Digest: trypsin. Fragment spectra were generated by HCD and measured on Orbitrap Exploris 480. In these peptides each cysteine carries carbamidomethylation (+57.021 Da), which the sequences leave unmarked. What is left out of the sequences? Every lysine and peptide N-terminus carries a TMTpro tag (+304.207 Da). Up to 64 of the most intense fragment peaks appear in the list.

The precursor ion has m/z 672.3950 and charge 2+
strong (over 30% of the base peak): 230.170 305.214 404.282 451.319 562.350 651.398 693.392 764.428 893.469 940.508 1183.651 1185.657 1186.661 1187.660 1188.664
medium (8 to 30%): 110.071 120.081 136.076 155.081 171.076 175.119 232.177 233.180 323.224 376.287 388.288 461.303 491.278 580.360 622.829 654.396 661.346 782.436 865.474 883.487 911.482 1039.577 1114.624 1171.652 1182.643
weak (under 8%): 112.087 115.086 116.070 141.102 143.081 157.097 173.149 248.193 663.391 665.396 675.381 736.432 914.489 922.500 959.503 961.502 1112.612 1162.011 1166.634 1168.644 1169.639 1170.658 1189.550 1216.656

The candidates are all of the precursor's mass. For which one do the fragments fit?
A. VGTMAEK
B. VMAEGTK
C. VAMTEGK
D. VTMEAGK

Best fit: A
Match counts for b and y ions: 12 for A, 4 for B, 4 for C and 4 for D.

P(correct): 0.99
Peak identities: y1 at 451.32 | y2 at 580.36 | y3 at 651.40 | y4 at 782.44 | y5 at 883.49 | y6 at 940.51 | b1 at 404.28 | b2 at 461.30 | b3 at 562.35 | b4 at 693.39 | b5 at 764.43 | b6 at 893.47 | y5-H2O at 865.47 | y6-H2O at 922.50 | b4-H2O at 675.38 | a1 at 376.29 | a4 at 665.40 | a5 at 736.43 | precursor-H2O++ at 663.39 | tag ion at 305.21